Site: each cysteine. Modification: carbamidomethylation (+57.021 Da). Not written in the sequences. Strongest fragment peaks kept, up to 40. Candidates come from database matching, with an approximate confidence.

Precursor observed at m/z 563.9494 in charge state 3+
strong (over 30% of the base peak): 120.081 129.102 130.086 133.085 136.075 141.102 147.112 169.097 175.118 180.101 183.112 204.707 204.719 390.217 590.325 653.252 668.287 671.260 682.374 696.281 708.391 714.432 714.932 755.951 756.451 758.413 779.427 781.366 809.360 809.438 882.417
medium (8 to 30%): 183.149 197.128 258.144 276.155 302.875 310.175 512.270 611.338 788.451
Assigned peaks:
129.102	y(1)-H2O
130.086	y(1)-NH3
136.075	Imm-Y
141.102	a(2)
147.112	y(1)
169.097	b(2)
258.144	y(2)-H2O
276.155	y(2)
653.252	b(8)-H2O
671.260	b(8)
708.391	y(6)
809.438	y(7)
Interpretation: APADDGGSPITGYLVEK, 90%
Modified residues: none
Error: +0.4 ppm
Share of listed intensity explained: 31%
Bond coverage: 6 of 16
Protein: Titin (Ttn, A2ASS6)
Position in protein: 21299-21315
Organism: Mus musculus
Observed mass: 1688.826 Da
Order not fixed by the main ion series: A1-P2, A3-S8, P9-I10, G12-V15

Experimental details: The sample analysed here came from Mus musculus. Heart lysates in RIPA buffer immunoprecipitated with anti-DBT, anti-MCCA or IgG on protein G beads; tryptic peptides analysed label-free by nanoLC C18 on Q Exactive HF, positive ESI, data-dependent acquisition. The sample: treatment: anti-MCCA antibody pull-down. Peptides were produced with trypsin as the protease. Precursors were fragmented using HCD.